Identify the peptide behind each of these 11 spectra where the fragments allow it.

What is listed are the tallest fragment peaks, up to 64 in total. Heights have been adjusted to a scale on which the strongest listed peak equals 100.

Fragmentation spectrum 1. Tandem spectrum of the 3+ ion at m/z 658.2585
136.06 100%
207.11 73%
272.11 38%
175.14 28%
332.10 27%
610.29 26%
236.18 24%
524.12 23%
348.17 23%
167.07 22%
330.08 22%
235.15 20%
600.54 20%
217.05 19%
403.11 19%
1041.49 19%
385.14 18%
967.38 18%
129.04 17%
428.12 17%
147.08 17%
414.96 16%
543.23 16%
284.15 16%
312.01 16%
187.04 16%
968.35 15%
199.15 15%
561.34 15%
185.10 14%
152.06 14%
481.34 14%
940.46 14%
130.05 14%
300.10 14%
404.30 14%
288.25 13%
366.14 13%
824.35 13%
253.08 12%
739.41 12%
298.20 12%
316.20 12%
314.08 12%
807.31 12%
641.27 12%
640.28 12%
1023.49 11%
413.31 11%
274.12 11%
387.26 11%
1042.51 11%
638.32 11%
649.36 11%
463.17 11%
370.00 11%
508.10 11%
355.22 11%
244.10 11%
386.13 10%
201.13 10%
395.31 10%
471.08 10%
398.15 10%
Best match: none found

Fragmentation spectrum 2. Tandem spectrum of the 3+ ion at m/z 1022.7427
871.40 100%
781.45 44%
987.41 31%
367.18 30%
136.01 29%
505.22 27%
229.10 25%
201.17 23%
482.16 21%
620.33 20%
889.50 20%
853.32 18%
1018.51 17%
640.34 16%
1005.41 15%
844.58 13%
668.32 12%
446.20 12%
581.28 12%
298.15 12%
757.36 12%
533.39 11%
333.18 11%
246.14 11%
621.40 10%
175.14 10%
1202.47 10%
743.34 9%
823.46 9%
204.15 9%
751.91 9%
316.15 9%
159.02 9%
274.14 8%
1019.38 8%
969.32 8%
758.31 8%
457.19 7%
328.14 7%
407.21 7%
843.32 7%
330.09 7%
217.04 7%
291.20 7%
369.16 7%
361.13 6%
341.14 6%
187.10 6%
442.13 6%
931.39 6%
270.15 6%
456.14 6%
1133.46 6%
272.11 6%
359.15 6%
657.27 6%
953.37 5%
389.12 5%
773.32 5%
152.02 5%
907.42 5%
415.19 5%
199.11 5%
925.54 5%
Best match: VESASMTGDSVSEADGNES(+79.97)DSSSHSSLSAR
Confidence: 0.90
Close rivals: none in contention
PTMs: phosphorylation on S19; Chemical formula: C114H185N36O59PS; Protein: Golgin subfamily A member 3 (Golga3, P55937); Taxon: Mus musculus; Residues the ladder does not order: V1-E2, A4-V11, S12-D20, S26-L27
Fragment annotation: y1 at 175.14, y2 at 246.14, y3 at 333.18, y5 at 533.39, y6 at 620.33, y7 at 757.36, y9 at 931.39, y10 at 1018.51, y19^3+ at 668.32, b2 at 229.10, b3 at 316.15, y12-H3PO4 at 1202.47, y15-H3PO4^2+ at 751.91, y19-H3PO4^2+ at 953.37, b3-H2O at 298.15, b4-H2O at 369.16, b5-H2O at 456.14, a2 at 201.17, a4 at 359.15, y4 or a5 at 446.20, y6 isotope at 621.40

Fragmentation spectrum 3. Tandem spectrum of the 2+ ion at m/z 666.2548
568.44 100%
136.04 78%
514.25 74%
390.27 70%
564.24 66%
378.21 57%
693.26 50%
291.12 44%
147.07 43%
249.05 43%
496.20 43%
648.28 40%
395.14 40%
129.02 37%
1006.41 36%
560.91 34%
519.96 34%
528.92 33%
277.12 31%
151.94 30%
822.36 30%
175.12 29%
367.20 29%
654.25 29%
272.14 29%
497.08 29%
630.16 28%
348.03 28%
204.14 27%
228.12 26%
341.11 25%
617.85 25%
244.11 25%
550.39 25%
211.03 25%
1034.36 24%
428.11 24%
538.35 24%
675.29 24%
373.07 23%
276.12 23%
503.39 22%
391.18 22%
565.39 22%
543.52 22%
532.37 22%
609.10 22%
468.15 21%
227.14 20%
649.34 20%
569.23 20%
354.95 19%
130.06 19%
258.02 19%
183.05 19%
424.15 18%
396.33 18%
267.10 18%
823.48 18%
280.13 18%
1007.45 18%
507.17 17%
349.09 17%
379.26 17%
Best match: LNS(+79.97)DEEGESSGK
Confidence: 0.99
Close rivals: none in contention
PTMs: phosphorylation on S3; Chemical formula: C48H79N14O28P; Protein: RNA polymerase-associated protein LEO1 (Leo1, Q5XJE5); Taxon: Mus musculus; Residues the ladder does not order: L1-N2
Fragment annotation: y1 at 147.07, y2 at 204.14, y3 at 291.12, y4 at 378.21, y5 at 507.17, y6 at 564.24, y7 at 693.26, y8 at 822.36, b2 at 228.12, b3 at 395.14, y1-H2O at 129.02, y7-H2O at 675.29, y10-H3PO4 at 1006.41, y11-H3PO4^2+ at 560.91, b2-NH3 at 211.03, a3 at 367.20, y4 isotope at 379.26, y6 isotope at 565.39, y8 isotope at 823.48, y10-H3PO4 isotope at 1007.45

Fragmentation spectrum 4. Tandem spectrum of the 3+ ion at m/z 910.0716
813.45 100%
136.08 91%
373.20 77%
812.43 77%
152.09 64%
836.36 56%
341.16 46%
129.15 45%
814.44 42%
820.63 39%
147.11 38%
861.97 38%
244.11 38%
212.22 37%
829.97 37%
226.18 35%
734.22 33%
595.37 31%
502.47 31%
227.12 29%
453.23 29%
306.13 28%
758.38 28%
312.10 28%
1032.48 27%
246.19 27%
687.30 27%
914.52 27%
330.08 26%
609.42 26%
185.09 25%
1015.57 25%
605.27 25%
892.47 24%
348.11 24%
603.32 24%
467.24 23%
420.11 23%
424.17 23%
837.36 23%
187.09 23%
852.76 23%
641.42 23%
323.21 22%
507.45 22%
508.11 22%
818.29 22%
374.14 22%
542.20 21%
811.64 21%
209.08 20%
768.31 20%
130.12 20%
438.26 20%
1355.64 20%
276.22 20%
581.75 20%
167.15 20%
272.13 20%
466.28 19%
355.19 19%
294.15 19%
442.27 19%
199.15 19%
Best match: ITNHEDGS(+79.97)PVNEPNETTPLTEPEK
Confidence: 0.95
Close rivals: none in contention
PTMs: phosphorylation on S8; Chemical formula: C111H175N30O48P; Protein: Neural cell adhesion molecule 2 (Ncam2, O35136); Taxon: Mus musculus; Residues the ladder does not order: I1-H4, D6-E12, P13-E15, P18-L19, T20-E21
Fragment annotation: y1 at 147.11, y2 at 276.22, y3 at 373.20, y5 at 603.32, y7 at 813.45, y8 at 914.52, y9 at 1015.57, y12 at 1355.64, b4 at 466.28, b5 at 595.37, y1-H2O at 129.15, y3-H2O at 355.19, b3-NH3 at 312.10, b8-H3PO4 at 836.36, b9-H3PO4^2+ at 467.24, b10-H3PO4 at 1032.48, a4 at 438.26, y3^2+ or a2 at 187.09, b12^2+ or b13-H3PO4^2+ at 687.30, y3 isotope at 374.14, y7 isotope at 814.44, b8-H3PO4 isotope at 837.36

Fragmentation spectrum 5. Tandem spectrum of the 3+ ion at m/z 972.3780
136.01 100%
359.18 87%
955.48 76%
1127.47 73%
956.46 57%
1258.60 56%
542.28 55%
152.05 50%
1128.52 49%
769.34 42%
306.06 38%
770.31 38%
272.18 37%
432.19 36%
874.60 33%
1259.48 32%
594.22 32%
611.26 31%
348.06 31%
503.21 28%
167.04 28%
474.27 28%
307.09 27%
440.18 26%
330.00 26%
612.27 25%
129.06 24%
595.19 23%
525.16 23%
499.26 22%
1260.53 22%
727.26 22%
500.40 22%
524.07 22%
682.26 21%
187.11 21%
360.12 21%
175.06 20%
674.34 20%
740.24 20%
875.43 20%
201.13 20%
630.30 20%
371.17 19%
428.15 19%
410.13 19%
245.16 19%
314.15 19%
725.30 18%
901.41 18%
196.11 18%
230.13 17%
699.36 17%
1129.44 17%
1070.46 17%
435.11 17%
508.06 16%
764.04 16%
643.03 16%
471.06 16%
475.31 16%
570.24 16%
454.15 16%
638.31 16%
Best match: unassigned

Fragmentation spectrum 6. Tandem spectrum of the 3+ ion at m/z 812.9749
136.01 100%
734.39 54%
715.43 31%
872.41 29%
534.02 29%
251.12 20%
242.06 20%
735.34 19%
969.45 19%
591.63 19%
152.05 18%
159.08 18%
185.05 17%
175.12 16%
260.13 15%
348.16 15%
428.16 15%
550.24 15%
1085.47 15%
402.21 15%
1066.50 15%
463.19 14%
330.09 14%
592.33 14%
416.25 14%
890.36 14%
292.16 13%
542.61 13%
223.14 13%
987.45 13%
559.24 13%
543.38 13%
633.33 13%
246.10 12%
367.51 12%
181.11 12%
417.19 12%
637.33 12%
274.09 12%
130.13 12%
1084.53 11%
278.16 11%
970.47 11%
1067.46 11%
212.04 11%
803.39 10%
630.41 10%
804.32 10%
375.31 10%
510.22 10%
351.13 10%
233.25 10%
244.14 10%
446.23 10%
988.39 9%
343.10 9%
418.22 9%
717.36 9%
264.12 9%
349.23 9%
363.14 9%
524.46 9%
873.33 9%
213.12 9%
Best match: GSDYSWSYQT(+79.97)PPSS(+79.97)PSSSNSR
Confidence: 0.80
Close rivals: GSDYSWS(+79.97)YQTPPSS(+79.97)PSSSNSR (0.15)
Positional isomers that this scan does not fully resolve.
Protein: Protein MTSS 2 (Mtss2, Q6P9S0); Taxon: Mus musculus
Fragment annotation for the first candidate: y1 at 175.12, y4 at 463.19, y5 at 550.24, y6 at 637.33, y7 at 734.39, y10 at 1085.47, b3 at 260.13, b5 at 510.22, y2-H2O at 244.14, y7-NH3 at 717.36, y9-H3PO4 at 890.36, y10-H3PO4 at 987.45, y11-H3PO4 at 1084.53, y12-H3PO4^2+ at 633.33, b3-H2O at 242.06, y8-H3PO4 or b14-H3PO4^2+ at 803.39, immonium Y at 136.01, immonium W at 159.08, y7 isotope at 735.34

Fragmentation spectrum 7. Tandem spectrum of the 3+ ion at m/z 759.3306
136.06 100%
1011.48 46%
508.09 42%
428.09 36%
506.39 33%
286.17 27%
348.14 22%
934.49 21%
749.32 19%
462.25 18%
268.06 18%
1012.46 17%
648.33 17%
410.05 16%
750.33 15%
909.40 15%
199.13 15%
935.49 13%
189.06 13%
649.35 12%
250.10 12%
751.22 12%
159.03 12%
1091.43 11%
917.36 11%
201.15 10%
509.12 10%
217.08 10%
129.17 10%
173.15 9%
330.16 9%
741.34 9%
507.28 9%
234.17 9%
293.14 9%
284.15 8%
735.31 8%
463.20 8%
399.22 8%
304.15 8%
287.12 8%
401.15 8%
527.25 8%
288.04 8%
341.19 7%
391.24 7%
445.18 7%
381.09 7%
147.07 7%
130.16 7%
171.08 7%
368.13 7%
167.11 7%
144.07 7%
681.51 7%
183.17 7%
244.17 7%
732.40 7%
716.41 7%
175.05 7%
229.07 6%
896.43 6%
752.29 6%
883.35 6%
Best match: DTSLTSGS(+79.97)PTSDLGQTWNNSK
Confidence: 0.50
Close rivals: DTSLTS(+79.97)GSPTSDLGQTWNNSK (0.10); DTSLTSGSPTS(+79.97)DLGQTWNNSK (0.10); DTSLTSGSPT(+79.97)SDLGQTWNNSK (0.10); none of these (0.20)
Positional isomers that this scan does not fully resolve.
Fragment annotation for the first candidate: y1 at 147.07, y2 at 234.17, y3 at 348.14, y4 at 462.25, y5 at 648.33, y6 at 749.32, y8 at 934.49, b2 at 217.08, b3 at 304.15, y1-H2O at 129.17, y3-H2O at 330.16, y4-NH3 at 445.18, y6-NH3 at 732.40, b2-H2O at 199.13, b3-H2O at 286.17, b4-H2O at 399.22, a2 at 189.06, immonium W at 159.03, y8 isotope at 935.49

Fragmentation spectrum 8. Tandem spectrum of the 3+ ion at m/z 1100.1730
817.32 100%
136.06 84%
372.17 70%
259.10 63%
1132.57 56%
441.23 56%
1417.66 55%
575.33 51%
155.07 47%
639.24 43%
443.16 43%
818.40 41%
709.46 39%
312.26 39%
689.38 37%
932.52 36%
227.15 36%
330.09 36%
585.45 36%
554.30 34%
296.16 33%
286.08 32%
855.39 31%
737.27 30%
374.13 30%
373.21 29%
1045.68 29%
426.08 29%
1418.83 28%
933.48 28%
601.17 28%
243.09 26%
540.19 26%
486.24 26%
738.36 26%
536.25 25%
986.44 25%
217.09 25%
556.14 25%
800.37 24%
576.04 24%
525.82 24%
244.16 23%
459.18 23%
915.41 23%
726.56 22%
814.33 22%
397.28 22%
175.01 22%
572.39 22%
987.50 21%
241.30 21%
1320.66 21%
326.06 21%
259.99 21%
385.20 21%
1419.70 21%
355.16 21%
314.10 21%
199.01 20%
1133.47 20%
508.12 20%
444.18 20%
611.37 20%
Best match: not identified

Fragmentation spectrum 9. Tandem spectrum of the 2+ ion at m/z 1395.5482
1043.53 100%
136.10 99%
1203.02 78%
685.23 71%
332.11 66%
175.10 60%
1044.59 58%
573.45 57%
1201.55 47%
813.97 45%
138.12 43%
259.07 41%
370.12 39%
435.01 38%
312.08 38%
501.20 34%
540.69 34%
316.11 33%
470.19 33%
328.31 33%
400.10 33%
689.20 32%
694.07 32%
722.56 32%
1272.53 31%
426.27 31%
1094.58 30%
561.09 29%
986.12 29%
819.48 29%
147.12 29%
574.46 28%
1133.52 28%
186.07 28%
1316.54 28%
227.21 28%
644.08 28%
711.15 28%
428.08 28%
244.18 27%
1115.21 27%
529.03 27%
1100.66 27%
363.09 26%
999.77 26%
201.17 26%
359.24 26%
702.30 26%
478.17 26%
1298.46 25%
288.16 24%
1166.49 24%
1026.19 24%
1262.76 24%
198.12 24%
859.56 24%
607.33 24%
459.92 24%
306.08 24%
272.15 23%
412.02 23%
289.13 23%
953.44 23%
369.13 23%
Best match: none found

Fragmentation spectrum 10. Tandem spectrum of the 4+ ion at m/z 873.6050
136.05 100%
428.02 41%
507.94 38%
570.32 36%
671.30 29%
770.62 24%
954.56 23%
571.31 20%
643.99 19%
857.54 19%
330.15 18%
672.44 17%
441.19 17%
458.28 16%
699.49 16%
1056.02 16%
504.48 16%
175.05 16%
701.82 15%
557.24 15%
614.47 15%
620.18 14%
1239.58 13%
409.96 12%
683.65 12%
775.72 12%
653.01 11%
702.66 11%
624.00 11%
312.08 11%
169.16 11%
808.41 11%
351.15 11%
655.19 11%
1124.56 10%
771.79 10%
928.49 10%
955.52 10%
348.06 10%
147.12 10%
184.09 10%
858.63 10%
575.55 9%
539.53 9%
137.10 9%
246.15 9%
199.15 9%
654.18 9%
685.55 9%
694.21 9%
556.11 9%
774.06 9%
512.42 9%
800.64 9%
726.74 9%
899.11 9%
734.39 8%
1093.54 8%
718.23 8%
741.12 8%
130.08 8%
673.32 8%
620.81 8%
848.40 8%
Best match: GT(+79.97)PVHTPKES(+79.97)PAGT(+79.97)PNPT(+79.97)PPSS(+79.97)PSVGGVPWR
Confidence: 0.45
Close rivals: GTPVHT(+79.97)PKES(+79.97)PAGT(+79.97)PNPT(+79.97)PPSS(+79.97)PSVGGVPWR (0.15); GT(+79.97)PVHTPKES(+79.97)PAGT(+79.97)PNPT(+79.97)PPS(+79.97)SPSVGGVPWR (0.05); GT(+79.97)PVHTPKES(+79.97)PAGT(+79.97)PNPTPPS(+79.97)S(+79.97)PSVGGVPWR (0.05); none of these (0.30)
Positional isomers that this scan does not fully resolve.
Fragment annotation for the first candidate: y1 at 175.05, y3 at 458.28, y4 at 557.24, y5 at 614.47, y6 at 671.30, y7 at 770.62, y8 at 857.54, y9 at 954.56, b20-H3PO4^2+ at 1093.54, y7 isotope at 771.79, y8 isotope at 858.63, y9 isotope at 955.52

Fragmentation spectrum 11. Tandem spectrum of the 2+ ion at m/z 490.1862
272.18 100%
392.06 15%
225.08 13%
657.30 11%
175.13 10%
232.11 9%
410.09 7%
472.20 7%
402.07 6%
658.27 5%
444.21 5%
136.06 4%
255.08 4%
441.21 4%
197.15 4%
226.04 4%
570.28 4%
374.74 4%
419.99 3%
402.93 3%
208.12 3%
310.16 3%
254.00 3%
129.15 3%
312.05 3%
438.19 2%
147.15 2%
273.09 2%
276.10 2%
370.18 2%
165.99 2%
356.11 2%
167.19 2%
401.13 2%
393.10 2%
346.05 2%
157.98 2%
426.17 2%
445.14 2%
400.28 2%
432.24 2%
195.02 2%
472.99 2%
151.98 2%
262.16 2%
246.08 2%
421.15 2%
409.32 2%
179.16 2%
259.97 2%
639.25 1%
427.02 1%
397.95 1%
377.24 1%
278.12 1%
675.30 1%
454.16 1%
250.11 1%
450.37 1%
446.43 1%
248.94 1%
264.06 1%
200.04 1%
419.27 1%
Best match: SHSGS(+79.97)PDGR
Confidence: 0.80
Close rivals: SHS(+79.97)GSPDGR (0.15)
Positional isomers that this scan does not fully resolve.
Protein: RNA-binding motif protein, X-linked 2 (Rbmx2, Q8R0F5); Taxon: Mus musculus
Fragment annotation for the first candidate: y1 at 175.13, y2 at 232.11, y4 at 444.21, b2 at 225.08, b3 at 312.05, y6-H3PO4 at 570.28, y7-H3PO4 at 657.30, b5-H3PO4 at 438.19, a2 at 197.15, y4 isotope at 445.14, y7-H3PO4 isotope at 658.27

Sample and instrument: The analysed material came from Mus musculus. The instrument in this experiment was Orbitrap Fusion Lumos. Fragment tolerance: 0.5 m/z.